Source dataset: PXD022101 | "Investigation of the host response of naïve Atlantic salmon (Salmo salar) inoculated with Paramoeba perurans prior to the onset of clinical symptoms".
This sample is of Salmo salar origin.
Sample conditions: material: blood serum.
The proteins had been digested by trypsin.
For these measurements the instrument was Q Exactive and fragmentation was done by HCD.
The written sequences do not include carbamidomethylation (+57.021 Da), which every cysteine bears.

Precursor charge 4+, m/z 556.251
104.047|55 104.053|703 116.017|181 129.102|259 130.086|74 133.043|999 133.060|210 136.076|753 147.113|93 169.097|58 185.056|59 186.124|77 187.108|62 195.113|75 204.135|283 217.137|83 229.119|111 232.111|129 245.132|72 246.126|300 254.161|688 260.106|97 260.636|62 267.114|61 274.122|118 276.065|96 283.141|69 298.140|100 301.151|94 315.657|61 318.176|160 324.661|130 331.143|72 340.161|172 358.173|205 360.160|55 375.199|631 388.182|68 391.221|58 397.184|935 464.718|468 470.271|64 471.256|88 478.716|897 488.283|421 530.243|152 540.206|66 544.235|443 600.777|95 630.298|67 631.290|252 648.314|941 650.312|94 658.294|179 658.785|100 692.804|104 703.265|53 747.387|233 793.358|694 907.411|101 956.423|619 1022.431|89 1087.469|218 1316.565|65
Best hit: RPHETGDYMLDCVCLGNGK (0.99)
Modifications: only the fixed ones
Chemical formula: C91H144N28O31S3
Matched intensity: 84%
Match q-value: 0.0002
Residues whose order the peaks leave open: R1-P2, T5-D7
Matched peaks: 104.053 -> M immonium; 129.102 -> y1-18; 130.086 -> y1-17; 133.043 -> C(cam) immonium; 136.076 -> Y immonium; 147.113 -> y1; 186.124 -> y2-18; 187.108 -> y2-17; 204.135 -> y2; 217.137 -> int. ML-28; 229.119 -> int. LD; 232.111 -> int. CV-28; 245.132 -> int. ML; 246.126 -> int. CL-28; 254.161 -> b2; 260.106 -> int. CV; 260.636 -> b4^2; 274.122 -> int. CL; 276.065 -> int. DC; 301.151 -> y3-17; 318.176 -> y3; 324.661 -> y6^2; 331.143 -> int. CLG; 358.173 -> y4-17; 360.160 -> int. MLD; 375.199 -> y4; 388.182 -> b7-18^2; 391.221 -> b3; 397.184 -> b7^2; 471.256 -> y5-17; 478.716 -> b8^2; 488.283 -> y5; 544.235 -> b9^2; 600.777 -> b10^2; 631.290 -> y6-17; 648.314 -> y6; 658.294 -> b11^2; 747.387 -> y7; 793.358 -> b7; 907.411 -> y8; 956.423 -> b8; 1022.431 -> y9; 1087.469 -> b9